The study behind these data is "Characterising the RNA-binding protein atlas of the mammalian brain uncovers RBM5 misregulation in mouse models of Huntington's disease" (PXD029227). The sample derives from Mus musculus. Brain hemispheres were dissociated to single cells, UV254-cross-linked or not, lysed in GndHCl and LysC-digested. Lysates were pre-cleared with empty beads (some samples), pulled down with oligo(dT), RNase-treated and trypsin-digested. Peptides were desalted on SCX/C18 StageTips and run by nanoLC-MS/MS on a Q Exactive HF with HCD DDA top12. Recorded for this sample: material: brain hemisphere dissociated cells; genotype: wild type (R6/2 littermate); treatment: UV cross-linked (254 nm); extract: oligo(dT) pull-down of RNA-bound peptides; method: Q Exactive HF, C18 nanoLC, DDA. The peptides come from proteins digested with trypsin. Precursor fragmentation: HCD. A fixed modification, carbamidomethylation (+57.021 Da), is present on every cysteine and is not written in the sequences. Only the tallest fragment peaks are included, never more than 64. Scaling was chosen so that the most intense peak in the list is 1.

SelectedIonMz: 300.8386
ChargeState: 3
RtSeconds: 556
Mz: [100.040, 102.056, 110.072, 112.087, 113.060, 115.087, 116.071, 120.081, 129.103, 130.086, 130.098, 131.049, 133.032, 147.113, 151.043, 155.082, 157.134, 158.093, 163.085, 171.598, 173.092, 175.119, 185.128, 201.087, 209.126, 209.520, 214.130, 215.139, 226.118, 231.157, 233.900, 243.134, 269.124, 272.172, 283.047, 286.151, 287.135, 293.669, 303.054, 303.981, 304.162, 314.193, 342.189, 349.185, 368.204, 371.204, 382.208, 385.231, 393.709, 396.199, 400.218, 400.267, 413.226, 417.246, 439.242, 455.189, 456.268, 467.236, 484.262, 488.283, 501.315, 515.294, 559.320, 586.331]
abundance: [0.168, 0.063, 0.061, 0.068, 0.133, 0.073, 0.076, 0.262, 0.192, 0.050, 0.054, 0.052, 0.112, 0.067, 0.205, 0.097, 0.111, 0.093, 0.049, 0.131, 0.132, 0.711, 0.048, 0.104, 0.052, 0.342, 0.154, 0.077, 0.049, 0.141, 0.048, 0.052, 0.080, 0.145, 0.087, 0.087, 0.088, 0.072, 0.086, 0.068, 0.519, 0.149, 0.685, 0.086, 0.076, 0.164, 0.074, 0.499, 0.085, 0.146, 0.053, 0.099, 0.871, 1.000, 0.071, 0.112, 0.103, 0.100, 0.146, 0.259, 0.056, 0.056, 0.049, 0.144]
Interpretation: RGQAALER (prob. 99%)
Formula: C36H65N15O12
Matched intensity: 62%
Bonds covered: 6 of 7
Residues the ladder does not order: R1-G2
Marked peaks:
175.119	y1+
304.162	y2+
417.246	y3+
209.126	y3++
488.283	y4+
559.320	y5+
214.130	b2+
342.189	b3+
171.598	b3++
413.226	b4+
484.262	b5+
158.093	y1-NH3+
286.151	y2-H2O+
287.135	y2-NH3+
400.218	y3-NH3+
163.085	b3-NH3++
396.199	b4-NH3+
467.236	b5-NH3+
314.193	a3+
385.231	a4+
456.268	a5+
157.134	internal-AL-CO
185.128	internal-AL
215.139	internal-LE-CO
243.134	internal-LE
102.056	imm. E
112.087	imm. R-NH3